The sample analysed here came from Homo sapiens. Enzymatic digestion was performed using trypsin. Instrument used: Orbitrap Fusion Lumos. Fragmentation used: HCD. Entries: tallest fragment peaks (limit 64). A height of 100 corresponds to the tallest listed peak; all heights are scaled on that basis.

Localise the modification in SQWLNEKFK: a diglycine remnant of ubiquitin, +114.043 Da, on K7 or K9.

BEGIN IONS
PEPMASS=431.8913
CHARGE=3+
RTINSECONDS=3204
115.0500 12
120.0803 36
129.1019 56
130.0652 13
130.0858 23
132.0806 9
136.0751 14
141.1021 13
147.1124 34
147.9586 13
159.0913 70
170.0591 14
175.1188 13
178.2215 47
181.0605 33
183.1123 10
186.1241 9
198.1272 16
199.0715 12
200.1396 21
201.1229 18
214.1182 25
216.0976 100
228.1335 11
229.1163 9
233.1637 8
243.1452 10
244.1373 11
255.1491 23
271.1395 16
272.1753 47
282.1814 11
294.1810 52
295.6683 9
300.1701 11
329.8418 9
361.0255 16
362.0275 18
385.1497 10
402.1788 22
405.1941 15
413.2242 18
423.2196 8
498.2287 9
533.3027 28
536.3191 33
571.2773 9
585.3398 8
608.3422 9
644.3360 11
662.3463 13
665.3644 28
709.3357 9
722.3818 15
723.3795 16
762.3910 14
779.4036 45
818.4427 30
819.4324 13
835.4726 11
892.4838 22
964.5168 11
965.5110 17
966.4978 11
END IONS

The modification sits at K7, so the peptide is SQWLNEK[GG]FK. A modification at K7 accounts for y1 at 147.1124 and y2 at 294.1810, whereas one at K9 does not.

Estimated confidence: very high
Peak identities:
120.0803: imm F
129.1019: y1-H2O
130.0858: y1-NH3
147.1124: y1
159.0913: imm W
199.0715: b2-NH3
216.0976: b2
294.1810: y2
385.1497: b3-NH3
402.1788: b3
498.2287: b4-NH3
536.3191: y3
665.3644: y4
779.4036: y5
892.4838: y6